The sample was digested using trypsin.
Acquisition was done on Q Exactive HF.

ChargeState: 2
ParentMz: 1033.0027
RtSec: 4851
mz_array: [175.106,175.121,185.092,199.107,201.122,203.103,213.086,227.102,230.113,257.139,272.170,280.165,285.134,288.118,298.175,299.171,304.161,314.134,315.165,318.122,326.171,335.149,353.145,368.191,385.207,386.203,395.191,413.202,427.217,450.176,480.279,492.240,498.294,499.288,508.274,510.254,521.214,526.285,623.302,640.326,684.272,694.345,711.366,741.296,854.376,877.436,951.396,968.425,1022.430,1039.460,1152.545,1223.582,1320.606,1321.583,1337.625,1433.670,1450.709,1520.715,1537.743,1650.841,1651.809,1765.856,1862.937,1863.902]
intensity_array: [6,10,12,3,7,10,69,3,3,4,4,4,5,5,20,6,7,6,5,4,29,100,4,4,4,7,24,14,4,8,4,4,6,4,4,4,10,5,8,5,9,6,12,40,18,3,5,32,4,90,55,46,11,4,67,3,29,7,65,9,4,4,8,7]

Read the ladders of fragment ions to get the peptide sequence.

The precursor at m/z 1033.0027, charge 2+, has a neutral mass of 2063.991 Da.

From a start of water plus a proton (19.018), the y ions read from the C-terminal end:
y1 175.121: +156.103 = R
y2 335.149: +160.028 = C(+57.02)
y3 450.176: +115.027 = D
y4 521.214: +71.038 = A
y5 684.272: +163.058 = Y
y6 741.296: +57.024 = G
y7 854.376: +113.080 = L/I
y8 968.425: +114.049 = N
y9 1039.460: +71.035 = A
y10 1152.545: +113.085 = L/I
y11 1223.582: +71.037 = A
y12 1337.625: +114.043 = N
y13 1450.709: +113.084 = L/I
y14 1537.743: +87.034 = S
y16 1765.856: +228.113 = a gap, perhaps D + L/I, or E + V, or M + P
From the end of the y ladder to the whole peptide (MH+): 299.14 = a gap of unknown composition

These singly charged ions give only part of the sequence: [299.14 Da][228.113 Da]SLNALANLGYADC[Carbamidomethyl]R. L is written for L/I.

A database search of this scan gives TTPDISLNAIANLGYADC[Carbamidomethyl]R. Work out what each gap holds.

TTP weighs 299.148, for the gap of 299.14.
DI weighs 228.111, for the gap of 228.113.
Total: 2063.995 Da calculated, 2063.991 Da from the precursor.

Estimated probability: 99%
Annotated peaks:
335.149,y2
1039.460,y9
213.086,internal PD
1337.625,y12
1537.743,y14
1152.545,y10
1223.582,y11
741.296,y6
968.425,y8
326.171,internal PDI
1450.709,y13
854.376,y7
413.202,internal PDIS
185.092,b2-H2O
1320.606,y12-NH3
203.103,b2
521.214,y4
175.121,y1
684.272,y5
450.176,y3
1520.715,y14-NH3
201.122,internal IS
386.203,internal SLNA
314.134,internal TPD
175.106,a2
299.171,internal LNA
951.396,y8-NH3
640.326,internal PDISLN
315.165,internal SLN
526.285,internal PDISL
510.254,b5-H2O
427.217,internal TPDI
1022.430,y9-NH3
318.122,y2-NH3
1765.856,y16
1433.670,y13-NH3
199.107,internal TP